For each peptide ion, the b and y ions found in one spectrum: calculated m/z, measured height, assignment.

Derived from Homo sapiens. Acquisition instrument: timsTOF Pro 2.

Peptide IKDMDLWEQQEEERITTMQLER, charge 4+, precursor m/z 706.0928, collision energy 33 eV
417.246 19 y3
439.724 52 y7^2+
488.254 23 b4
516.247 45 b8^2+
545.304 58 y4
574.316 42 y9^2+
580.276 43 b9^2+
603.281 25 b5
638.838 53 y10^2+
676.345 22 y5
703.359 48 y11^2+
708.827 17 b11^2+
716.365 57 b6
767.880 46 y12^2+
777.392 25 y6
831.909 100 y13^2+
878.440 21 y7
895.939 56 y14^2+
902.444 58 b7
915.920 18 b14^2+
960.460 28 y15^2+
991.524 27 y8
1022.986 27 b16^2+
1031.487 24 b8
1053.500 32 y16^2+
1073.510 18 b17^2+
1159.545 18 b9

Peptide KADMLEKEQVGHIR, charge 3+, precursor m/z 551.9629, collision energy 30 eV
408.718 82 b7^2+
419.730 100 y7^2+
482.283 76 y4
483.778 68 y8^2+
548.299 66 y9^2+
559.291 61 b5
581.352 9 y5
586.803 84 b10^2+
604.841 70 y10^2+
670.361 88 y11^2+
688.333 66 b6
709.410 17 y6
727.875 41 y12^2+
763.393 94 y13^2+
816.428 52 b7
838.453 45 y7
945.471 40 b8
966.548 8 y8
1095.591 68 y9

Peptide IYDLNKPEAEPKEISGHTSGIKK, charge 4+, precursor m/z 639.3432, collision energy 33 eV
275.208 97 y2
277.155 67 b2
385.730 36 y7^2+
392.182 43 b3
532.345 55 y5
578.820 100 y11^2+
587.293 17 b10^2+
633.393 74 y6
642.867 63 y12^2+
691.394 95 y13^2+
747.404 19 b6
764.388 76 b13^2+
770.452 40 y7
791.433 43 y15^2+
827.473 39 y8
864.446 95 b15^2+
892.957 10 b16^2+
904.481 48 y17^2+
914.505 47 y9
1025.550 50 y19^2+
1027.589 10 y10
1084.037 77 b20^2+
1156.632 73 y11
1173.579 48 b10
1381.780 10 y13

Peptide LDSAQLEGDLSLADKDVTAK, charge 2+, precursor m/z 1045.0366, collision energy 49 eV
319.198 100 y3
418.266 51 y4
515.246 80 b5
533.293 66 y5
628.330 23 b6
757.373 96 b7
847.452 91 y8
929.421 47 b9
1047.568 41 y10
1160.652 17 y11
1332.701 41 y13
1461.743 29 y14
1574.827 11 y15